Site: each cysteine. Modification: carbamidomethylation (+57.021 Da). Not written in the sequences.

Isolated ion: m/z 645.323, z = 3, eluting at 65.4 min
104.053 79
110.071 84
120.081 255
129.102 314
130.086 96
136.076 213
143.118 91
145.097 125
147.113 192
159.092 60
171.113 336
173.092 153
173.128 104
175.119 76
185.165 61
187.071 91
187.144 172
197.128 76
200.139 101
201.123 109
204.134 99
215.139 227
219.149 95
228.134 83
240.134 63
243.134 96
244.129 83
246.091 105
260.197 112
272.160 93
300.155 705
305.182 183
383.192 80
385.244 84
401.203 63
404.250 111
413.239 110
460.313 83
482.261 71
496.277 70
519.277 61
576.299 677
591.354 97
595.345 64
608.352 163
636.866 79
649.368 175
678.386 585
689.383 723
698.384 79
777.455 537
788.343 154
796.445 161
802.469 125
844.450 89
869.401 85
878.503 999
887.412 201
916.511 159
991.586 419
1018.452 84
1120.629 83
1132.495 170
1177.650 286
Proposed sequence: EKANESEVMNIIGDVTGK
Confidence: very high, 99%
PTMs: none
Chemical formula: C80H136N22O31S
Share of listed intensity explained: 31%
Cleavages seen: 11 of 17
From protein: Ribose-phosphate pyrophosphokinase (prs, A0AA86AJZ7)
Protein positions: 195-212
What each peak is: y1 = 147.11 | y2 = 204.13 | y3 = 305.18 | y4 = 404.25 | y5 = 519.28 | y6 = 576.30 | y7 = 689.38 | y8 = 802.47 | y9 = 916.51 | b7 = 788.34 | b8 = 887.41 | b9 = 1018.45 | b10 = 1132.50 | y1-H2O = 129.10 | y1-NH3 = 130.09 | b2-H2O = 240.13 | b8-H2O = 869.40 | Imm-M = 104.05
Probably mixed in: LGELTVSMSIIK, 2+, precursor 645.87. Ions: b2 = 171.11 | y2 = 260.20 | b3 = 300.16 | b4 = 413.24 | y4 = 460.31 | y5 = 591.35 | y6 = 678.39 | y7 = 777.46 | y8 = 878.50 | y9 = 991.59 | y10 = 1120.63 | y11 = 1177.65

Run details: Organisms in this study: Sulfurospirillum multivorans and Sulfurospirillum cavolei NBRC 109482. Proteomics of Sulfurospirillum multivorans and Sulfurospirillum cavolei to study fermentative hydrogen production. Cells were grown on pyruvate alone (fermentation) or pyruvate with fumarate as electron acceptor (respiration), and their proteomes were compared to identify the hydrogenase and enzymes involved in fermentation. The sample was digested using trypsin. Instrument: Orbitrap Fusion (fragmentation by HCD).